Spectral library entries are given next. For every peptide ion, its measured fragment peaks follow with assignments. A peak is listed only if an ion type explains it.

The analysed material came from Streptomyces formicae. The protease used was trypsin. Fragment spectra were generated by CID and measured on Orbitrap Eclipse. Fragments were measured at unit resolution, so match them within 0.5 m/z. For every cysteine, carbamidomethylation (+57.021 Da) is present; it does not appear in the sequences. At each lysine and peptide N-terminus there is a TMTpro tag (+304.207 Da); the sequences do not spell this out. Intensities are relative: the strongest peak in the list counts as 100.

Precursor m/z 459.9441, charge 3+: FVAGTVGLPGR
329.16 : 21 y3;
390.89 : 14 b5 2+;
405.26 : 9 y9-H2O 2+;
431.23 : 95 b6-H2O 2+;
440.36 : 83 b6 2+;
442.23 : 24 y4;
443.21 : 7 y4 M+1;
453.97 : 66 parent-H2O 3+;
468.72 : 8 b7 2+;
499.30 : 100 y5;
500.22 : 15 y5 M+1;
525.32 : 14 b8 2+;
551.27 : 5 b2;
598.37 : 5 y6;
599.35 : 2 y6 M+1;
622.33 : 5 b3;
780.45 : 7 b5;
781.43 : 2 b5 M+1
Match probability: 99%

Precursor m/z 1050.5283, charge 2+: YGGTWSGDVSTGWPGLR
442.21 : 35 y4;
468.23 : 23 b1;
683.39 : 13 b4;
786.42 : 25 y7;
869.61 : 15 b5;
873.35 : 20 y8;
956.48 : 28 b6;
972.58 : 85 y9;
1128.52 : 100 b8;
1144.58 : 27 y11;
1227.70 : 15 b9;
1231.53 : 58 y12;
1314.75 : 13 b10;
1417.68 : 37 y13;
1575.79 : 20 y15;
1614.87 : 19 y16-H2O;
1632.70 : 98 y16;
1658.85 : 63 b13;
1926.00 : 22 b16
Match probability: 99%

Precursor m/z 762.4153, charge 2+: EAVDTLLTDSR
262.10 : 39 y2;
434.22 : 11 b1;
478.23 : 3 y4;
505.29 : 7 b2;
591.38 : 4 y5;
604.33 : 11 b3;
704.39 : 3 y6;
719.40 : 47 b4;
753.36 : 20 parent-H2O 2+;
805.39 : 53 y7;
806.41 : 7 y7 M+1;
820.38 : 6 b5;
915.47 : 3 b6-H2O;
920.41 : 9 y8;
933.50 : 9 b6;
1019.47 : 8 y9;
1046.59 : 23 b7;
1090.61 : 22 y10;
1091.53 : 2 y10 M+1;
1129.56 : 3 b8-H2O;
1147.62 : 5 b8;
1244.63 : 8 b9-H2O;
1262.64 : 100 b9;
1349.61 : 8 b10
Match probability: 99%

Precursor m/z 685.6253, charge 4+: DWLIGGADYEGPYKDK
420.21 : 19 b1;
451.29 : 18 y1;
473.75 : 9 b6 2+;
499.82 : 5 y3 2+;
509.22 : 8 b7 2+;
566.32 : 22 y2;
566.79 : 8 b8 2+;
578.40 : 3 a2;
581.33 : 4 y4 2+;
629.83 : 41 y5 2+;
636.64 : 32 y12 3+;
648.25 : 13 b9 2+;
658.56 : 100 y6 2+;
712.88 : 12 b10 2+;
719.45 : 18 b3;
720.28 : 4 b3 M+1;
722.89 : 39 y7 2+;
741.37 : 8 b11 2+;
804.45 : 10 y8 2+ or a4;
832.52 : 31 b4;
833.41 : 10 b4 M+1;
861.92 : 14 y9 2+;
889.46 : 7 b5;
926.03 : 8 y11 2+;
946.46 : 4 b6;
954.46 : 10 y12 2+;
1017.52 : 9 b7;
1132.58 : 13 b8;
1424.59 : 5 b10;
1481.70 : 3 b11
Match probability: 99%